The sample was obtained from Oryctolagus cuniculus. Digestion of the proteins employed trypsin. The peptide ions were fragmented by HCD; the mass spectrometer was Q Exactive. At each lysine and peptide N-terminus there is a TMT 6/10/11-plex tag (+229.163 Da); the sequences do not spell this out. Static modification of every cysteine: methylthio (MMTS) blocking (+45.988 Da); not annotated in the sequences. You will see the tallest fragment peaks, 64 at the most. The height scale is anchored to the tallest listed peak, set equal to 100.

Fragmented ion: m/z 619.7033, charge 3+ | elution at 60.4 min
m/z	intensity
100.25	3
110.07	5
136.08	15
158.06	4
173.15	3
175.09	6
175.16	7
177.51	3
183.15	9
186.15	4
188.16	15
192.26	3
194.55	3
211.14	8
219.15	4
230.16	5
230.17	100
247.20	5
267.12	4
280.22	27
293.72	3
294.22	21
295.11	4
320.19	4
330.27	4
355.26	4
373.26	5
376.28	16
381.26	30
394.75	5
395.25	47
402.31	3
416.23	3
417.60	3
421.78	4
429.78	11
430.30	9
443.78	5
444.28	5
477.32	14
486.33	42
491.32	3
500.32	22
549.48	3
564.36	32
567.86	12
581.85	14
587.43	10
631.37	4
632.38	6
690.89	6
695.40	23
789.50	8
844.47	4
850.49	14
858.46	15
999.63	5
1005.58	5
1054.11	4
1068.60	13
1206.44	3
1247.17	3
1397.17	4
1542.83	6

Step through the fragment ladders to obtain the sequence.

The precursor m/z of 619.7033 at charge 3+ translates to a neutral mass of 1856.088 Da.

The y series goes from the C-terminus, and its starting value is water plus a proton (19.018):
y1 376.28: +357.26 = K(+229.16)
y2 477.32: +101.04 = T
y3 564.36: +87.04 = S
y4 695.40: +131.04 = M
y5 858.46: +163.06 = Y
y7 1068.60: +210.14 = a gap, perhaps L/I + P
End of the y ladder to MH+: 788.50 = unidentified residues

Here is the b series, read from the N-terminus and starting from a proton (1.007):
b1 587.43: +586.42 = K(+229.16) with the terminal +229.16
b? 789.50: +202.07 = a gap, perhaps A + M, or D + S
b? 999.63: +210.13 = a gap, perhaps L/I + P

From these steps alone: K(202.07 Da)(210.13 Da)YMSTK.

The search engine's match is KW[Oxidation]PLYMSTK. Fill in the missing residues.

202.07 Da is W[Oxidation], whose residues add up to 202.074.
210.13 Da is PL, whose residues add up to 210.137.
The peptide's calculated mass is 1856.084 Da.

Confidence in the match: 90%
Matched peaks: 376.28 = y1; 477.32 = y2; 564.36 = y3; 695.40 = y4; 858.46 = y5; 1068.60 = y7; 587.43 = b1; 294.22 = b1^2; 789.50 = b2; 395.25 = b2^2; 443.78 = b3^2; 999.63 = b4; 500.32 = b4^2; 581.85 = b5^2; 690.89 = b7^2; 230.16 = y2-H2O^2; 491.32 = b4-H2O^2; 136.08 = immonium Y; 230.17 = tag ion; 444.28 = b3^2 iso1